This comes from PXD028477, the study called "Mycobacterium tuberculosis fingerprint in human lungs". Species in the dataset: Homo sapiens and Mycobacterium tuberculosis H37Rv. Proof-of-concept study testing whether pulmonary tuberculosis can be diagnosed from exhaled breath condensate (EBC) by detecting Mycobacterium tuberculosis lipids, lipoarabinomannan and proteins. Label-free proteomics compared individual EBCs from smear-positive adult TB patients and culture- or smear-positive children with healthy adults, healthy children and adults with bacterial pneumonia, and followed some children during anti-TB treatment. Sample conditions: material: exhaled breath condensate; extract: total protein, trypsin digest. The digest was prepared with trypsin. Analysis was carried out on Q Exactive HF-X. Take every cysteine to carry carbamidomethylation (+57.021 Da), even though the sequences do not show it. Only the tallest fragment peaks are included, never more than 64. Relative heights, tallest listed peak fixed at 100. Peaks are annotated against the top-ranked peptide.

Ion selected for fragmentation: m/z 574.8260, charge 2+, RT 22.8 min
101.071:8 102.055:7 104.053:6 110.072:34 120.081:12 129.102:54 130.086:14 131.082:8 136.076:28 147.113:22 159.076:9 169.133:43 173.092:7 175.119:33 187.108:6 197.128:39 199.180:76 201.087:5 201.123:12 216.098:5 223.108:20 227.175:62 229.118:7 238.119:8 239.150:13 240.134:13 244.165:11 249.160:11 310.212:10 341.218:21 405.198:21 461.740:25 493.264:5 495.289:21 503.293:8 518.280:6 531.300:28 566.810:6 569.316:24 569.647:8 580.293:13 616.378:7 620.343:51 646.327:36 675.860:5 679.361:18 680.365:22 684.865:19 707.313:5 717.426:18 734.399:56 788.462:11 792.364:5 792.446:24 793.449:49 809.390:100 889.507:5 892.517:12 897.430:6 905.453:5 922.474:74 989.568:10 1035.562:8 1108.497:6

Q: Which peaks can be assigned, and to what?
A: 809.390 y6 | 199.180 a2 | 922.474 y7 | 227.175 b2 | 646.327 y5 | 175.119 y1 | 136.076 Y immonium | 531.300 y4 | 461.740 y7²⁺ | 405.198 y6²⁺ | 1035.562 y8 | 518.280 y8²⁺ | 792.364 y6-NH3 | 905.453 y7-NH3

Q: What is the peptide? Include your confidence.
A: LLIYDNNKR (99%)

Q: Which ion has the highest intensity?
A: The signal at m/z 809.390 corresponds to y6, namely the last 6 residues (YDNNKR), charge 1+.

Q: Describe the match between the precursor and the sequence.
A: That is an error of +2.2 ppm, since the calculated m/z is 574.8248.

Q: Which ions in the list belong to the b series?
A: b2.